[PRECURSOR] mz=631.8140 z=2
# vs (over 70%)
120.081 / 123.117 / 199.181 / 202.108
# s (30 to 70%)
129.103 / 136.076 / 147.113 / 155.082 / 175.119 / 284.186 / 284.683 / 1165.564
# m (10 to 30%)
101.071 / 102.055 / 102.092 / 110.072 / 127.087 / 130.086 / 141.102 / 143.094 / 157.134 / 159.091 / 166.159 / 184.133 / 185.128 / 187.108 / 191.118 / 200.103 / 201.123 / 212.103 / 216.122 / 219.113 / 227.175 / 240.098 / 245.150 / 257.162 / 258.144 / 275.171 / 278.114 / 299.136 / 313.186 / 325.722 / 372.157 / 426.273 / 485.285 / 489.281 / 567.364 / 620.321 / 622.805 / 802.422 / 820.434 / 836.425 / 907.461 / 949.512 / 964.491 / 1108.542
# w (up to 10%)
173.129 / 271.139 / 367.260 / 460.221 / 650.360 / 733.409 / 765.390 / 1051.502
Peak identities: a2 127.087, b2 155.082, y1 175.119, b3 212.103, y2-NH3 257.162, int(TGV) 258.144, a4 271.139, b4 299.136, y5 489.281, y6 620.321, precursor-H2O^2+ 622.805, y7 733.409, y8-H2O 802.422, y8 820.434, y9 907.461, y10 964.491, y12 1108.542, y13 1165.564
Best candidate: PGGSGSSLMGTGVR (confidence 99%)
Mods: none
Formula: C50H87N17O19S
Mass error: +3.9 ppm
Protein match: Chalcone Isomerase (CHI, D7FP06)
Organism: Ectocarpus siliculosus
Observed mass: 1261.613 Da
Termini: one end was not made by the enzyme

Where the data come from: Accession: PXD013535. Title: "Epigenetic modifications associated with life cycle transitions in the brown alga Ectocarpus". The material is from Ectocarpus siliculosus. Digestion enzyme: trypsin. Fragmentation: HCD; instrument: Q Exactive HF-X.